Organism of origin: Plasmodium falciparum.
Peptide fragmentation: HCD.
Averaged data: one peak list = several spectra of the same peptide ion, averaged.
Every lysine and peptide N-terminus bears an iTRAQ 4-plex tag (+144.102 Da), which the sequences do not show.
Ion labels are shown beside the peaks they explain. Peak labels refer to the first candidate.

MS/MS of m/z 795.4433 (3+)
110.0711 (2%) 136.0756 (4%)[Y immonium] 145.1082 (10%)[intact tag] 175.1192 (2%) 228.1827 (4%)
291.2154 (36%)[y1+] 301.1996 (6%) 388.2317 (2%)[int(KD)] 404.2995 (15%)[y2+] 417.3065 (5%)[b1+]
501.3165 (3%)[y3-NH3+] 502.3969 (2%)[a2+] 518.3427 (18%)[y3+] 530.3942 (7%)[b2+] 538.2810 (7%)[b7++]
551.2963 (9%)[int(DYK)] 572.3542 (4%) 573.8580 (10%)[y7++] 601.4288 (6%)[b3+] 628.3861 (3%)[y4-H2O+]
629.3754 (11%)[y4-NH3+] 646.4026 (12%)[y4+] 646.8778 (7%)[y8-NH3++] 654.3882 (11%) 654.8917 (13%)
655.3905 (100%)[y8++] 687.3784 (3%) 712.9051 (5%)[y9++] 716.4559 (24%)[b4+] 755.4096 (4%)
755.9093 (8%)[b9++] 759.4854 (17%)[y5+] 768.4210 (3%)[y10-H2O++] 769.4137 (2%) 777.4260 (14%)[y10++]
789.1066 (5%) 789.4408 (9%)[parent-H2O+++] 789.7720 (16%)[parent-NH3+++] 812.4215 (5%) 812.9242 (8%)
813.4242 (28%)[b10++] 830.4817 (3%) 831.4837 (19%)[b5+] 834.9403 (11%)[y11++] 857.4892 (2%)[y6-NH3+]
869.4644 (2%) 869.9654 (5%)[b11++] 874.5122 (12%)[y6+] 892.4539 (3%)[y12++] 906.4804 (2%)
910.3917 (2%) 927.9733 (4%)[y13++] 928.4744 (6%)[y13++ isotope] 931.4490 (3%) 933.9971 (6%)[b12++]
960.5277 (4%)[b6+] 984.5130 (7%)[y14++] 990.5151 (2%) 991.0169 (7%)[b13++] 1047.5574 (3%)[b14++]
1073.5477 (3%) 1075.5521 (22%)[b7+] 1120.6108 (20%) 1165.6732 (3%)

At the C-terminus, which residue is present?
Residue: lysine (K).

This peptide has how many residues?
Residues: 15.

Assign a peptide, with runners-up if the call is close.
KLADDEDYKDIQNLK
Probability: 99%

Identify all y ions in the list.
y1, y2, y3, y4, y5, y6, y7, y8, y9, y10, y11, y12, y13 and y14.

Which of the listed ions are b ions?
b1, b2, b3, b4, b5, b6, b7, b9, b10, b11, b12, b13 and b14.

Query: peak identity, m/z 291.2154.
That's y1+ at m/z 291.2154, in other words the last residue (K), charge 1+.